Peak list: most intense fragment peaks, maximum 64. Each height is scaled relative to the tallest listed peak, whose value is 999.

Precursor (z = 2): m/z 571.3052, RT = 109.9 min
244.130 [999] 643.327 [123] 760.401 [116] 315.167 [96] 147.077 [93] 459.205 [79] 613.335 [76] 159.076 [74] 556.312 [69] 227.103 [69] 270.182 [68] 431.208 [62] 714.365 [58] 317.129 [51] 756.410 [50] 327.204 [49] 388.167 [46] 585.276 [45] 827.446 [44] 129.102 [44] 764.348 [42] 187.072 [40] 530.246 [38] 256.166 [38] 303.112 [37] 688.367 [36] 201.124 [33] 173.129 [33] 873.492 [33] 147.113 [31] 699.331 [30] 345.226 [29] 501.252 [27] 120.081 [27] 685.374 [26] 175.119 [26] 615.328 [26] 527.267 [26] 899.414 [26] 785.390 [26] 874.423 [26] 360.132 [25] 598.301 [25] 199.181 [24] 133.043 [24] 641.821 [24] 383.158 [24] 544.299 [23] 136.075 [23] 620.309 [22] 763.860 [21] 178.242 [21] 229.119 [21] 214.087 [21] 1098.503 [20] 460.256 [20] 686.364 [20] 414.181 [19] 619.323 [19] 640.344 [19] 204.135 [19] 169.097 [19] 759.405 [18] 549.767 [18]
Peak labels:
mz,ion
147.077,y1
244.130,y2
315.167,y3
303.112,b3
360.132,b4
459.205,b5
643.327,b7
756.410,b8
827.446,b9
227.103,y2-NH3
431.208,a5
615.328,a7
169.097,AP internal
256.166,ALA internal
270.182,GVI internal
317.129,C[+57.0215]GV internal
327.204,ALAA internal
388.167,AC[+57.0215]GV internal
133.043,immonium C(cam)
Candidate: AAC[+57.0215]GVIALAAPQ (confidence 99%)
Modified residues: carbamidomethylation on C3 | Calculated monoisotopic mass: 1140.5961 Da | Explained intensity: 58% | Cleavages seen: 8 of 11 | Source protein: Superoxide dismutase [Cu-Zn] (sod-1, P34697) | Species: Caenorhabditis elegans | Order taken from the database: A1-C3, I6-A7

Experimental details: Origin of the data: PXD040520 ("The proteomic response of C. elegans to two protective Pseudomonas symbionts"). Sample origin: Caenorhabditis elegans. The protease used was trypsin. Note that the data were acquired on Orbitrap Fusion Lumos with HCD fragmentation.